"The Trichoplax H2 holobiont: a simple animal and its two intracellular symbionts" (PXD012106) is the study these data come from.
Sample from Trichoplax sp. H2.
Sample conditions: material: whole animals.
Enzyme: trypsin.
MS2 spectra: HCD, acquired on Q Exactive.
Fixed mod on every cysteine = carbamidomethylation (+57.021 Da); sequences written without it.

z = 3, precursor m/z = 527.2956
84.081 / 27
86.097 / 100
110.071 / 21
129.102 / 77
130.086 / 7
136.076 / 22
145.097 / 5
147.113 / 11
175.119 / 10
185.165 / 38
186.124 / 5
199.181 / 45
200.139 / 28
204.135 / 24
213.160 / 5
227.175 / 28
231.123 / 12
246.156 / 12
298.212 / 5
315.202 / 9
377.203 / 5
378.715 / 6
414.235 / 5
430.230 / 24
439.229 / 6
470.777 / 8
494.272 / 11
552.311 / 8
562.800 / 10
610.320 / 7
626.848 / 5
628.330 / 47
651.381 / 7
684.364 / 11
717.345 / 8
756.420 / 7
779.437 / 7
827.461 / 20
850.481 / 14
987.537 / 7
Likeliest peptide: VIDKHHAQVIYTR
How sure: 99%
Modified residues: none
Chemical formula: C71H114N22O19
Backbone bonds with an ion: 10 of 12
Residues the ladder does not order: V1-I2, Y11-T12
Fragment assignments: 84.081 immonium K-NH3, 86.097 immonium L/I, 110.071 immonium H, 136.076 immonium Y, 175.119 y1, 185.165 a2, 213.160 b2, 439.229 y3, 494.272 y8++, 552.311 y4, 562.800 y9++, 626.848 y10++, 651.381 y5, 684.364 y11++, 779.437 y6, 850.481 y7, 987.537 y8
Looks chimeric with: LLAKPTPEGK [z=2] - 147.113 y1, 204.135 y2, 227.175 b2, 298.212 b3, 430.230 y4, 628.330 y6, 756.420 y7, 827.461 y8